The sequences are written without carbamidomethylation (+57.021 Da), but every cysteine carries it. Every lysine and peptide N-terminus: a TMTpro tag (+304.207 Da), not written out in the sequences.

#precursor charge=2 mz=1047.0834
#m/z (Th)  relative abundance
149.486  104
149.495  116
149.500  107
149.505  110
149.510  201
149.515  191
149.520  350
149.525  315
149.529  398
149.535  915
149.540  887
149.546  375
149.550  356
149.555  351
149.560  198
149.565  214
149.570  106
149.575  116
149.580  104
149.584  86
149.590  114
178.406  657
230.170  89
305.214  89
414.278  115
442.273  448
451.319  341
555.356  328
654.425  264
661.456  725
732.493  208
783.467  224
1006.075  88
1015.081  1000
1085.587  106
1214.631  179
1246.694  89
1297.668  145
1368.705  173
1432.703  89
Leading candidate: HLVESTNEM(+15.99)APLK
ID confidence: 0.99
Modified residues: oxidation on M9
Elemental formula: C79[13C]14H155N19[15N]4O28S
Theoretical neutral mass: 2092.1484 Da
Mass error: +1.9 ppm
Intensity explained: 41%
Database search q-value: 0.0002
Taxon: Homo sapiens
Peak assignments:
305.21 tag ion
414.28 a1
442.27 b1
451.32 y1
555.36 b2
654.43 b3
661.46 y3
732.49 y4
783.47 b4
1015.08 precursor-CH4SO++
1085.59 b7
1214.63 b8
1246.69 y9-CH4SO
1297.67 b9-CH4SO
1368.71 b10-CH4SO
1432.70 b10

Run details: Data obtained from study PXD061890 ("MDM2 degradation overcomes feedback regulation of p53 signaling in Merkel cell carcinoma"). The sample was sourced from Homo sapiens. Proteins were cut into peptides with trypsin. The peptide ions were fragmented by HCD; the mass spectrometer was Orbitrap Fusion Lumos.